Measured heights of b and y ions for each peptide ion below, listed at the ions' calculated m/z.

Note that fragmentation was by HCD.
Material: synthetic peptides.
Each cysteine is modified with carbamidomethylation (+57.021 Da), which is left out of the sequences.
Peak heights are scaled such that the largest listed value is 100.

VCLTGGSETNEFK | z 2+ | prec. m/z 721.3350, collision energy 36
147.113 13 y1
260.106 100 b2
294.181 10 y2
373.190 14 b3
423.224 6 y3
474.238 6 b4
537.267 10 y4
638.314 18 y5
854.389 12 y7
911.411 20 y8
968.432 57 y9
1069.480 81 y10
1182.564 50 y11

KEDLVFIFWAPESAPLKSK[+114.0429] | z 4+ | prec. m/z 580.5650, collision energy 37
187.090 7 b3++
258.145 4 b2
261.156 18 y1
343.713 15 y5++
348.188 26 y2
373.172 6 b3
476.283 34 y3
486.256 12 b4
535.796 28 y9++
571.314 3 y10++
585.324 36 b5
589.367 15 y4
686.420 100 y5
732.393 67 b6
757.457 16 y6
844.489 36 y7
845.477 58 b7
973.531 15 y8
992.545 31 b8
1070.584 24 y9
1141.621 5 y10
1249.662 3 b10

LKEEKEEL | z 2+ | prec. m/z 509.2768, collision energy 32
132.102 23 y1
242.186 27 b2
261.145 4 y2
371.229 13 b3
379.208 5 b6++
390.187 3 y3
443.729 21 b7++
452.735 100 y7++
500.271 21 b4
518.282 26 y4
628.366 4 b5
647.325 22 y5
757.409 8 b6
776.367 86 y6
886.452 11 b7
904.462 36 y7

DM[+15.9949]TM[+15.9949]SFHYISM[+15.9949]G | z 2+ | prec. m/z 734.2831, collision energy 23
223.075 47 y2
263.070 29 b2
310.107 100 y3
364.117 11 b3
423.191 5 y4
511.153 6 b4
523.191 4 b8++
579.733 6 b9++
586.254 5 y5
598.185 2 b5
603.252 6 y10++
623.249 12 b10++
676.770 3 y11++
696.767 10 b11++
723.313 10 y6
745.253 1 b6
870.381 6 y7
882.312 5 b7
957.413 13 y8
1045.375 10 b8
1104.449 9 y9
1158.459 56 b9
1205.497 17 y10
1245.491 15 b10

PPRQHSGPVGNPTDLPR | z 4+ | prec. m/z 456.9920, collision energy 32
175.119 11 y1
272.172 22 y2
308.669 5 b5++
349.695 39 y6++
351.214 1 b3
352.185 7 b6++
380.696 52 b7++
385.256 45 y3
429.222 16 b8++
478.757 30 b9++
500.283 69 y4
507.267 48 b10++
564.289 100 b11++
601.330 41 y5
616.331 13 b5
663.339 5 b13++
698.383 19 y6
703.363 5 b6
720.853 1 b14++
760.385 11 b7